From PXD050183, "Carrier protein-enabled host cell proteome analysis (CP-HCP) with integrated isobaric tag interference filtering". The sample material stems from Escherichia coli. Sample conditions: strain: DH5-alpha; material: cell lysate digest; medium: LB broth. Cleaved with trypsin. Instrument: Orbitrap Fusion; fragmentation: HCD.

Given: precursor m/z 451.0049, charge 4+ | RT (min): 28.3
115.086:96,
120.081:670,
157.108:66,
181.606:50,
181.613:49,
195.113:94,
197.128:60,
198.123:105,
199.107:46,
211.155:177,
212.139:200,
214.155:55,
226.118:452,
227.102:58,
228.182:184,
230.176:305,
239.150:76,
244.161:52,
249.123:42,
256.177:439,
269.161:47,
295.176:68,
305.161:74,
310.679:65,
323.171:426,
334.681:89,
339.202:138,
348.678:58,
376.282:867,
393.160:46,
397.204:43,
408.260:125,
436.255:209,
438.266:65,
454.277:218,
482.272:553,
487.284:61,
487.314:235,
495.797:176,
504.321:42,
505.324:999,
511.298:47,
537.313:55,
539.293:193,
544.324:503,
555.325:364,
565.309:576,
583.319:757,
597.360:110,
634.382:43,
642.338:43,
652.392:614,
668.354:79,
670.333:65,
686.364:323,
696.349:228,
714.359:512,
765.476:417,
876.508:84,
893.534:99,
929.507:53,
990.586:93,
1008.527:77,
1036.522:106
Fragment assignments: 376.28 is y1, 505.32 is y2, 652.39 is y3, 765.48 is y4, 893.53 is y5, 990.59 is y6, 495.80 is y6²⁺, 544.32 is y7²⁺, 256.18 is b2, 482.27 is b4, 583.32 is b5, 714.36 is b6, 1036.52 is b9, 487.31 is y2-H2O, 244.16 is y2-H2O²⁺, 634.38 is y3-H2O, 876.51 is y5-NH3, 438.27 is y5-H2O²⁺, 487.28 is y6-NH3²⁺, 239.15 is b2-NH3, 120.08 is b2-NH3²⁺, 565.31 is b5-H2O, 696.35 is b6-H2O, 348.68 is b6-H2O²⁺, 397.20 is b7-H2O²⁺, 228.18 is a2, 454.28 is a4, 555.33 is a5, 686.36 is a6, 195.11 is internal PP, 197.13 is internal VP, 198.12 is internal PQ-CO, 199.11 is internal PE-CO, 226.12 is internal PQ, 227.10 is internal PE, 323.17 is internal PPQ, 339.20 is internal PQL, 436.26 is internal PPQL
First choice: RVPETMPPQLFEK(tmt)
Estimated probability: 99%
Error: +5.4 ppm | Matched intensity: 83% | Bonds covered: 10 of 12 | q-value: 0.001 | Source protein: NAD(P)H dehydrogenase (quinone) (wrbA, P0A8G6) | Residues: 38-50 | Protein's organism: Escherichia coli | Observed mass: 1799.990 Da | Order taken from the database: R1-V2, P3-E4